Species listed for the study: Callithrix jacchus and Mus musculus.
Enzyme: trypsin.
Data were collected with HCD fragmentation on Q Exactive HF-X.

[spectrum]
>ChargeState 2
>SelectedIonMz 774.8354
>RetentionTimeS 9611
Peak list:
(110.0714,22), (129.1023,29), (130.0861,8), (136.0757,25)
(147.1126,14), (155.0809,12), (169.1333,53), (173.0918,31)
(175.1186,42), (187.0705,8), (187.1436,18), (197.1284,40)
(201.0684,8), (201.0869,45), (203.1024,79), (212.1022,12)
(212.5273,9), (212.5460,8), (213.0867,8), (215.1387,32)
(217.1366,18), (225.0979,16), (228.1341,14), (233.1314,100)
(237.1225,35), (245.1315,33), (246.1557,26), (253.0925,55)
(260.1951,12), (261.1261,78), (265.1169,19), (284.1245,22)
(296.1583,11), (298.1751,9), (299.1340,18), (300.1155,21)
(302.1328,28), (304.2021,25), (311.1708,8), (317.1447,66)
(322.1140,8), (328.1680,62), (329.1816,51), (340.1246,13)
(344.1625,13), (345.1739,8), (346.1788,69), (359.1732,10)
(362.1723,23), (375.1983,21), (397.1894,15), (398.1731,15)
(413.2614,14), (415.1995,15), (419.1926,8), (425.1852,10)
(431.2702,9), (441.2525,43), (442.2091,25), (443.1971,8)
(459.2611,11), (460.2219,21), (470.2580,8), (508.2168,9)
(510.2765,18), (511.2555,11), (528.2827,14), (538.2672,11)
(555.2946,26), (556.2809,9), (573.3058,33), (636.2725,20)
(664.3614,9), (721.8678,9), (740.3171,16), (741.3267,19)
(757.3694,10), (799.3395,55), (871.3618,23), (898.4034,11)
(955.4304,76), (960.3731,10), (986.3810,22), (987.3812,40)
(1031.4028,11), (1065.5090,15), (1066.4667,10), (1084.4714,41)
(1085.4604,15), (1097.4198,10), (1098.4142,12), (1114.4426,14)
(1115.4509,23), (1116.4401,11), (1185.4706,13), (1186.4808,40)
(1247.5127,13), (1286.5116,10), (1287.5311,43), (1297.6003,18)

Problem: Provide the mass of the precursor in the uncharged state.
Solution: M = (m/z − 1.00728) × 2 = 1547.656 Da.

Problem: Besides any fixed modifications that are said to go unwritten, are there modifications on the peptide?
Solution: Yes, list carboxymethylation on C10.

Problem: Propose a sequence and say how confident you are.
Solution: AETYEGVYQC[Carboxymethyl]TAR - 0.99

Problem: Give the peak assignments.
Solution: 175.1186 [y1] | 246.1557 [y2] | 508.2168 [y4] | 636.2725 [y5] | 799.3395 [y6] | 898.4034 [y7] | 955.4304 [y8] | 1084.4714 [y9] | 201.0869 [b2] | 302.1328 [b3] | 1066.4667 [y9-H2O] | 284.1245 [b3-H2O] | 173.0918 [a2] | 136.0757 [Y immonium]
Probably mixed in: M[Oxidation]LTAQDMSYDEAR, charge 2, m/z 773.83; its peaks: 261.1261 [b2] | 362.1723 [b3] | 375.1983 [y3] | 740.3171 [y6] | 871.3618 [y7] | 986.3810 [y8] | 1114.4426 [y9]